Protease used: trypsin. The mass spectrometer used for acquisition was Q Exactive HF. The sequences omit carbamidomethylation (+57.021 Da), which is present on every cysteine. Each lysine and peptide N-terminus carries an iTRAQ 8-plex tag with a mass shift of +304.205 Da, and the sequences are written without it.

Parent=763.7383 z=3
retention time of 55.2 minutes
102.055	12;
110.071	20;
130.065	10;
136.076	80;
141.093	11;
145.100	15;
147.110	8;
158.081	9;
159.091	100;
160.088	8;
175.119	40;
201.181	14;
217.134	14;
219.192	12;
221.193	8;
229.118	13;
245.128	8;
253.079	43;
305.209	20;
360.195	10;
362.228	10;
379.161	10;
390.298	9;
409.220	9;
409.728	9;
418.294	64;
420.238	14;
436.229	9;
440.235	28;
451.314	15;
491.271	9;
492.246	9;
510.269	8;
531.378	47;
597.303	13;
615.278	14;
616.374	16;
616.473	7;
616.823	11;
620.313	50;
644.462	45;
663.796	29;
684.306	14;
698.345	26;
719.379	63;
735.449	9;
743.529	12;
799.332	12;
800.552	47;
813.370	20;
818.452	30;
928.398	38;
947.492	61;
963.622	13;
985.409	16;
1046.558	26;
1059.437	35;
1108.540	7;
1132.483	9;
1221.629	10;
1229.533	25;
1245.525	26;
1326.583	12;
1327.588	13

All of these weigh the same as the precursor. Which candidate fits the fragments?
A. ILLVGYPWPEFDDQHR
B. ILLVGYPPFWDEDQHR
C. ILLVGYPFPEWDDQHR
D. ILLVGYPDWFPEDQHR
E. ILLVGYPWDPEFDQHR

ILLVGYPPFWDEDQHR (B). Matching the b and y ions to the spectrum gives 12 for A, 16 for B, 13 for C, 13 for D and 12 for E.

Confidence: 99%
Fragment matches: 175.119 y1, 440.235 y3, 684.306 y5, 799.332 y6, 985.409 y7, 1132.483 y8, 1229.533 y9, 615.278 y9 2+, 1326.583 y10, 663.796 y10 2+, 418.294 b1, 531.378 b2, 644.462 b3, 743.529 b4, 800.552 b5, 963.622 b6, 390.298 a1, 616.473 a3, 217.134 int. PF-CO, 245.128 int. PF, 102.055 imm E, 110.071 imm H, 136.076 imm Y, 159.091 imm W, 1327.588 y10 isotope